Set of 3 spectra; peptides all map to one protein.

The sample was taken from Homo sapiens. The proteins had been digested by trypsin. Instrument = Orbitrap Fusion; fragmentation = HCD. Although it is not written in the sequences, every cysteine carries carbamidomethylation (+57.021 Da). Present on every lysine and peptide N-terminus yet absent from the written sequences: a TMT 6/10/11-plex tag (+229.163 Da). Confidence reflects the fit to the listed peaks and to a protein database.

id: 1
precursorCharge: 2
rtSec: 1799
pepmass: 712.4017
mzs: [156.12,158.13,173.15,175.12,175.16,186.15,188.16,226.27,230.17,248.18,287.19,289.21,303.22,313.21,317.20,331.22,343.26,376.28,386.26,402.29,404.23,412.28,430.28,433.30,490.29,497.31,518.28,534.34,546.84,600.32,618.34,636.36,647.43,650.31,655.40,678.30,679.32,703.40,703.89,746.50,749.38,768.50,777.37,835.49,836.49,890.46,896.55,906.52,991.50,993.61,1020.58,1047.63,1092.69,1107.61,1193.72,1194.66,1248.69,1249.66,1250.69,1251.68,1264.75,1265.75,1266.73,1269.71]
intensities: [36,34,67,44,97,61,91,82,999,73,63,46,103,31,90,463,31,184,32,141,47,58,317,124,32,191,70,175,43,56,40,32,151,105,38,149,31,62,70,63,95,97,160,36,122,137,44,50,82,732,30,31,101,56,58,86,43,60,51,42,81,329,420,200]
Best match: SSNCVLTGK [99%]
Assignments:
tag ion: 230.17
a1: 289.21
b1: 317.20
y1: 376.28
b2: 404.23
y2: 433.30
a3: 490.29
b3: 518.28
y3: 534.34
y4: 647.43
a4: 650.31
b4: 678.30
parent-H2O++: 703.40
parent-NH3++: 703.89
y5: 746.50
a5: 749.38
b5: 777.37
b6: 890.46
y6: 906.52
b7: 991.50
y7: 1020.58
y8: 1107.61

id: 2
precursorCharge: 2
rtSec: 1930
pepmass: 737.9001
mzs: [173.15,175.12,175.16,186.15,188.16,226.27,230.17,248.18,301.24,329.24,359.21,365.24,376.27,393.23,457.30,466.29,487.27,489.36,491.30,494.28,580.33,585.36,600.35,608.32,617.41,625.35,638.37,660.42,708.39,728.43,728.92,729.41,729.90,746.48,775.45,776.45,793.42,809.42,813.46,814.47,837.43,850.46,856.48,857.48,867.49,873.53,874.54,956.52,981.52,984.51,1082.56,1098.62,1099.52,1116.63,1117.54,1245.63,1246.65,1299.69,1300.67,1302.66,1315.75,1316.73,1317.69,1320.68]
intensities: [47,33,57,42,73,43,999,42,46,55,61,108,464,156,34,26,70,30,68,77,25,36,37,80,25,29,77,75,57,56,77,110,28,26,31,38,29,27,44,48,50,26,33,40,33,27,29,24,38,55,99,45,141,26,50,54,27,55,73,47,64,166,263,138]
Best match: YTNQTFDK [99%]
Assignments:
tag ion: 230.17
a1: 365.24
y1: 376.27
b1: 393.23
a2: 466.29
y2: 491.30
b2: 494.28
a3: 580.33
b3: 608.32
y3: 638.37
b5: 837.43
y5-NH3: 850.46
y5: 867.49
y6: 981.52
b6: 984.51
y7: 1082.56
b7: 1099.52

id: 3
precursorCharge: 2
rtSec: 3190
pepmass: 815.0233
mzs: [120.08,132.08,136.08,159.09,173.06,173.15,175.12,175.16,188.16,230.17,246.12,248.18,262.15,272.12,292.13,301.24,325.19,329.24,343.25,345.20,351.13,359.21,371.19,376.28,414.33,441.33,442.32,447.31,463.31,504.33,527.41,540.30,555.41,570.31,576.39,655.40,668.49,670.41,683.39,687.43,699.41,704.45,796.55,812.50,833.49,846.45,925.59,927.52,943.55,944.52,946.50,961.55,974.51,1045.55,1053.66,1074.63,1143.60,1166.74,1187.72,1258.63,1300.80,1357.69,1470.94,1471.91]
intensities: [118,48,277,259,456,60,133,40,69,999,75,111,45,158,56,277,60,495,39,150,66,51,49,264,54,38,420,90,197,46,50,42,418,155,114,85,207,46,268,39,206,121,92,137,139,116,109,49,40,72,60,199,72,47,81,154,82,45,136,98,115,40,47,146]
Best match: VILIQEQLSK [99%]
Assignments:
tag ion: 230.17
a1: 301.24
b1: 329.24
int. IQE: 371.19
y1: 376.28
a2: 414.33
b2: 442.32
y2: 463.31
a3: 527.41
b3: 555.41
y3: 576.39
b4: 668.49
y4-NH3: 687.43
y4: 704.45
b5: 796.55
y5: 833.49
b6: 925.59
y6-NH3: 944.52
y6: 961.55
b7: 1053.66
y7: 1074.63
b8: 1166.74
y8: 1187.72
y9: 1300.80

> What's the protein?
DNA-directed RNA polymerase III subunit RPC2 (POLR3B, Q9NW08).

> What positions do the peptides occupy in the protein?
SSNCVLTGK (142-150), VILIQEQLSK (177-186), YTNQTFDK (782-789).

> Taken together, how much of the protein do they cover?
Sequence coverage is 2% (27 of 1133 residues).